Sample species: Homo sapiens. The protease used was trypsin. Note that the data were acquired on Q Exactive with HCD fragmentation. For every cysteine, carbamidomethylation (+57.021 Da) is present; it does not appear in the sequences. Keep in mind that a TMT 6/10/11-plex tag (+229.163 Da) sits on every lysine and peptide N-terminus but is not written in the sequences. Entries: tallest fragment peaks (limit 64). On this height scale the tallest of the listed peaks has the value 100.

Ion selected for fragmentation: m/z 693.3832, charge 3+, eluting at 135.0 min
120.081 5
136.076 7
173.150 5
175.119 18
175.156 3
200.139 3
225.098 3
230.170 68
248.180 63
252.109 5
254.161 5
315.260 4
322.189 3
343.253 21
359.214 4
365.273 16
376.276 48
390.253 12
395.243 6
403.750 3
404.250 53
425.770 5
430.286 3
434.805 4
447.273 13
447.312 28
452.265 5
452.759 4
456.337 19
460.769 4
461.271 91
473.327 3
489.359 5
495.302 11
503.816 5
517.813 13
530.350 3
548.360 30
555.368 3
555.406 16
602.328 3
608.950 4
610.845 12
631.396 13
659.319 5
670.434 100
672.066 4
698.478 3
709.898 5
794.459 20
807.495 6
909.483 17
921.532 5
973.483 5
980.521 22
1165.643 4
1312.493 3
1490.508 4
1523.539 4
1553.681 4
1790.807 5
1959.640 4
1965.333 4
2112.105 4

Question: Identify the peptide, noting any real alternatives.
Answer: LIVDHNIADYM[+15.9949]TAK
Certainty: confident

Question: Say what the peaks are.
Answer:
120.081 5 ?
136.076 7 immonium Y
173.150 5 ?
175.119 18 ?
175.156 3 ?
200.139 3 ?
225.098 3 ?
230.170 68 tag ion
248.180 63 ?
252.109 5 int(HN)
254.161 5 ?
315.260 4 a1
322.189 3 ?
343.253 21 b1
359.214 4 ?
365.273 16 ?
376.276 48 y1
390.253 12 ?
395.243 6 b5-H2O 2+
403.750 3 ?
404.250 53 b5 2+
425.770 5 ?
430.286 3 y2-NH3
434.805 4 ?
447.273 13 ?
447.312 28 y2
452.265 5 b6-H2O 2+
452.759 4 b6-NH3 2+
456.337 19 b2
460.769 4 ?
461.271 91 b6 2+
473.327 3 ?
489.359 5 ?
495.302 11 ?
503.816 5 ?
517.813 13 b7 2+
530.350 3 y3-H2O
548.360 30 y3
555.368 3 ?
555.406 16 b3
602.328 3 b9-NH3 2+
608.950 4 ?
610.845 12 b9 2+
631.396 13 y4-CH4SO
659.319 5 ?
670.434 100 b4
672.066 4 ?
698.478 3 ?
709.898 5 ?
794.459 20 y5-CH4SO
807.495 6 b5
909.483 17 y6-CH4SO
921.532 5 b6
973.483 5 y6
980.521 22 y7-CH4SO
1165.643 4 ?
1312.493 3 ?
1490.508 4 ?
1523.539 4 ?
1553.681 4 ?
1790.807 5 ?
1959.640 4 ?
1965.333 4 ?
2112.105 4 ?

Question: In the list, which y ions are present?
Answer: y1, y2, y3 and y6.

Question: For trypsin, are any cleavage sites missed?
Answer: No missed cleavages.